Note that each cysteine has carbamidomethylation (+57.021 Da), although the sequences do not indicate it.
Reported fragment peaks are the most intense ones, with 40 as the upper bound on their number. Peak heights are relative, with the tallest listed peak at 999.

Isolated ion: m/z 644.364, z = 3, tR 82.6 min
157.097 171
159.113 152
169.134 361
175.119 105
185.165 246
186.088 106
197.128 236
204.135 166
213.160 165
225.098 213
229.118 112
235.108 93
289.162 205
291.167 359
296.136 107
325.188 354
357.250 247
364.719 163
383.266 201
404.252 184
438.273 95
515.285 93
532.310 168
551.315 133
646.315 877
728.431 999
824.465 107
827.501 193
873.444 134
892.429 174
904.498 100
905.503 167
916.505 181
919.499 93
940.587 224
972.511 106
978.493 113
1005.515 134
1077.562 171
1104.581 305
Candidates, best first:
1. VGQNLQDHVLVPVQISGK - confident
Elemental formula: C85H143N25O26; Monoisotopic mass: 1930.0636 Da; Explained intensity: 45%; From protein: Glucose-methanol-choline oxidoreductase N-terminal domain-containing protein (A0A8R2LYU6)
Assigned peaks: 204.14 y2, 291.17 y3, 404.25 y4, 532.31 y5, 728.43 y7, 364.72 y7^2+, 827.50 y8, 940.59 y9, 916.51 y17^2+, 157.10 b2, 892.43 b8, 1104.58 b10, 515.29 y5-NH3, 325.19 int(PVQ), 438.27 int(PVQI)

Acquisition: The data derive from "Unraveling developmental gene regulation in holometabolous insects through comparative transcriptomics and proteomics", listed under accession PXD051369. Source species: Bombyx mori. The sample: material: whole animal; time: egg, freshly laid (white); stage: egg. Proteins were cut into peptides with trypsin. Run on Orbitrap Exploris 480, fragmented with HCD.